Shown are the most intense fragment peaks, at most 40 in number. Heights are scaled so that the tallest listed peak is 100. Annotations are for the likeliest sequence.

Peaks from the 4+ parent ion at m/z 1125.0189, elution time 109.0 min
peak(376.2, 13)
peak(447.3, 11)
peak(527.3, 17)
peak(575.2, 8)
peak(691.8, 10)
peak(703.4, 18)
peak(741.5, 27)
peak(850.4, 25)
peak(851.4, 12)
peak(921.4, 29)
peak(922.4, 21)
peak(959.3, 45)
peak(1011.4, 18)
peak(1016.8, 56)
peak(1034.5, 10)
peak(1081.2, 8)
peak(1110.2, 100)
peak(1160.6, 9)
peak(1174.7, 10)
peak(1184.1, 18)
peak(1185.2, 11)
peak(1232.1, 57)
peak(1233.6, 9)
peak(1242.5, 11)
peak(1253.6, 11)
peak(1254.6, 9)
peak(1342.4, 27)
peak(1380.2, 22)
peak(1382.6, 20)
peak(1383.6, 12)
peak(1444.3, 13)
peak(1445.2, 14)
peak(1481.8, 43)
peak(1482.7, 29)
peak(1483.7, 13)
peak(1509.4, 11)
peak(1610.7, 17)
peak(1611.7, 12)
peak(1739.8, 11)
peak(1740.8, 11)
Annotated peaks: 376.2 = y1+ +K(tmt), 447.3 = y2+ +A, 575.2 = y3+ +Q, 703.4 = y4+ +Q, 850.4 = y5+ +F, 921.4 = y6+ +A, 1034.5 = y7+ +I, 1233.6 = y9+ +QA, 959.3 = y16++, 1016.8 = y17++ +D, 1081.2 = y18++ +E, 1232.1 = y21++ +DEG, 1444.3 = y24++ +ES(ph)E, 527.3 = b3+ +(tmt)-APE, 1011.4 = b7+, 1253.6 = b9+ +IE, 1382.6 = b10+ +E, 691.8 = b10++, 1481.8 = b11+ +V, 741.5 = b11++, 1610.7 = b12+ +E, 1739.8 = b13+ +E, 1509.4 = y26-H3PO4++, 1242.5 = b20-H3PO4++, 851.4 = y5+ M+1, 922.4 = y6+ M+1, 1254.6 = b9+ M+1, 1383.6 = b10+ M+1, 1482.7 = b11+ M+1, 1611.7 = b12+ M+1, 1740.8 = b13+ M+1
Assignment: (tmt)-APEPEEEIEEVEES(ph)EDEGEDPALDSLSQAIAFQQAK(tmt) 0.80 or (tmt)-APEPEEEIEEVEESEDEGEDPALDS(ph)LSQAIAFQQAK(tmt) 0.10 or (tmt)-APEPEEEIEEVEESEDEGEDPALDSLS(ph)QAIAFQQAK(tmt) 0.10
Protein match: Zinc finger CCHC-type and RNA-binding motif-containing protein 1 (ZCRB1, Q8TBF4)
Position in protein: 142-177

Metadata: The sample was sourced from Homo sapiens. Digestion enzyme: trypsin. Data were collected with CID fragmentation on Orbitrap Fusion Lumos. The fragment scans are low resolution (about ±0.5 m/z).